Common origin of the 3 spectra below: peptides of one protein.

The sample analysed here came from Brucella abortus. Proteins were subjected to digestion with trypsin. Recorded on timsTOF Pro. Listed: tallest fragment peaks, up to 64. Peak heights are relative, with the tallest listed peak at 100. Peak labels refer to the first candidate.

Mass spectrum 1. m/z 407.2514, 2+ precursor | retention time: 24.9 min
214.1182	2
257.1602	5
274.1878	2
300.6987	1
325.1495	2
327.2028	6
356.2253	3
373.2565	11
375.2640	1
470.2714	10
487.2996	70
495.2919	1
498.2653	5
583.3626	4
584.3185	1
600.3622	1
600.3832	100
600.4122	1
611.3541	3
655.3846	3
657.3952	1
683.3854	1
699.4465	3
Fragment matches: y2 274.1878; y3 373.2565; y4 487.2996; y5 600.3832; y5 2+ 300.6987; y6 699.4465; b3 214.1182; b4 327.2028; y2-NH3 257.1602; y4-NH3 470.2714; y5-NH3 583.3626
Peptide: GGVLNVVR
Assignment confidence: 0.99

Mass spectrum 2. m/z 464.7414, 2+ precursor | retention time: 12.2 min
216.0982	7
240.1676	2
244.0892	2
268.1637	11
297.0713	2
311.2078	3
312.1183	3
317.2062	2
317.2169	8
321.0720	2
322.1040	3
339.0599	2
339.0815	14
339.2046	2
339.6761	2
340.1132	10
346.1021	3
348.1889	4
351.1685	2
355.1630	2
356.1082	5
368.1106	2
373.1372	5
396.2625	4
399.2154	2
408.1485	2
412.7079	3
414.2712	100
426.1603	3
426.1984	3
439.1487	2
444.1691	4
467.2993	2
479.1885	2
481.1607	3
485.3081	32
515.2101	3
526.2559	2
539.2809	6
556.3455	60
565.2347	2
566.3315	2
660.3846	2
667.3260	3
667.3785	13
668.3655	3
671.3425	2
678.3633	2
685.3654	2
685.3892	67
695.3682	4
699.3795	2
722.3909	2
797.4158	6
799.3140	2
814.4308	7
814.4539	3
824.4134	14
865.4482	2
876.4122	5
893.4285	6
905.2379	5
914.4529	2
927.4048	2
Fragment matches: y3 317.2169; y4 414.2712; y5 485.3081; y6 556.3455; y7 685.3892; y8 814.4308; b3 373.1372; b4 444.1691; b5 515.2101; y4-H2O 396.2625; y7-H2O 667.3785; y7-NH3 668.3655; b3-NH3 356.1082; b4-H2O 426.1603; a2 216.0982; internal-PGI 268.1637; internal-APGI 339.2046
Peptide: NEEAAPGIK
Assignment confidence: 0.99

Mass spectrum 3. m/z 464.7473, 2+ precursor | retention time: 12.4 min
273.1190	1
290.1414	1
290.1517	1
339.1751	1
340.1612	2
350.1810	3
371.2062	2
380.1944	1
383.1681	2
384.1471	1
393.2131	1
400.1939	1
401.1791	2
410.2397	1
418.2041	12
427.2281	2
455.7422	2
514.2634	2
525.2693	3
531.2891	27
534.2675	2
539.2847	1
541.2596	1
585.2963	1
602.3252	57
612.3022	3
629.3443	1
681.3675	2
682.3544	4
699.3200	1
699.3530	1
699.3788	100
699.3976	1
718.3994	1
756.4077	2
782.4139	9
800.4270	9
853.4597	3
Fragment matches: y3 418.2041; y4 531.2891; y5 602.3252; y6 699.3788; y7 800.4270; y2-NH3 273.1190; y3-H2O 400.1939; y3-NH3 401.1791; y4-NH3 514.2634; y5-NH3 585.2963; y6-H2O 681.3675; y6-NH3 682.3544; y7-H2O 782.4139; y8-H2O 853.4597; y8-H2O 2+ 427.2281; b5-H2O 380.1944; precursor-H2O 2+ 455.7422; internal-PAIQ 410.2397; internal-PAIQD 525.2693
Peptide: GATPAIQDR
Assignment confidence: 0.99

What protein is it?
Large ribosomal subunit protein bL25 (rplY, Q57BY2).

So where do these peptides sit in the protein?
NEEAAPGIK (113-121), GGVLNVVR (123-130), GATPAIQDR (169-177).

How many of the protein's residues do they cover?
26 of 207 residues covered (13%).